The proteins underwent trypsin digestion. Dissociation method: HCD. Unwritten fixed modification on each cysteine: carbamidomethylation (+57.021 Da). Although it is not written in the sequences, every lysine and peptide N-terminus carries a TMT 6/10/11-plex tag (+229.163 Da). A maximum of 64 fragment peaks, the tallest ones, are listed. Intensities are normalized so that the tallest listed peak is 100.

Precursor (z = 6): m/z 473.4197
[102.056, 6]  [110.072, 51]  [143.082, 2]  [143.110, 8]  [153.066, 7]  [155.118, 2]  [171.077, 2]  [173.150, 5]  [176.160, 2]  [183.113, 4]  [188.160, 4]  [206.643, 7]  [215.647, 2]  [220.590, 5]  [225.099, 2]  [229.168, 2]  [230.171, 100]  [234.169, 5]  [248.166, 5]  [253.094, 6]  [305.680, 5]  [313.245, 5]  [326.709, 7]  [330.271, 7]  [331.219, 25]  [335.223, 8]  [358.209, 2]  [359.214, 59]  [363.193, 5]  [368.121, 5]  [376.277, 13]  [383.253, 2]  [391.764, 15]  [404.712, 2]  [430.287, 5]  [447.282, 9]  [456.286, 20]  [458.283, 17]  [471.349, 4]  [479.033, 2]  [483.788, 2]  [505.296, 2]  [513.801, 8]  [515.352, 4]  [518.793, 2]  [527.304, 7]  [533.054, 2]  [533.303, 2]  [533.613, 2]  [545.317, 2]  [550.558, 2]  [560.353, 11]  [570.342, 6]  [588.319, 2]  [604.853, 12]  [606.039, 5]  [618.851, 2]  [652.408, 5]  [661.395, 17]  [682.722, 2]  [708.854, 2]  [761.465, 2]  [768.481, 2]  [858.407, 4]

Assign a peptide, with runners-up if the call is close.
EVSM(ox)DDHKLS(ph)LDELHRK, 0.99

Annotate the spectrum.
- imm(E), 102.06
- imm(H), 110.07
- internal DH-CO, 225.10
- cleaved tag, 230.17
- internal DH, 253.09
- y3-NH3²⁺, 326.71
- a1, 331.22
- y3²⁺, 335.22
- b1, 359.21
- internal DDH, 368.12
- y1, 376.28
- y4-NH3²⁺, 383.25
- y4²⁺, 391.76
- a2, 430.29
- y5-H2O²⁺, 447.28
- y5²⁺, 456.29
- b2, 458.28
- internal KL, 471.35
- y6²⁺, 513.80
- y2-NH3, 515.35
- b3-H2O, 527.30
- b3, 545.32
- y7²⁺, 570.34
- y8-H3PO4²⁺, 604.85
- y3-NH3, 652.41
- y9-H3PO4²⁺, 661.40
- b6-CH4SO, 858.41

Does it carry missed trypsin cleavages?
2 skipped, after K8 and R16.

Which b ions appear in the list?
b1, b2 and b3.

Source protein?
Sodium/potassium-transporting ATPase subunit alpha-1 (Atp1a1, Q8VDN2), residues 38 to 54.

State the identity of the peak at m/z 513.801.
That peak, m/z 513.801, is y6²⁺: the last 6 residues (DELHRK), charge 2+.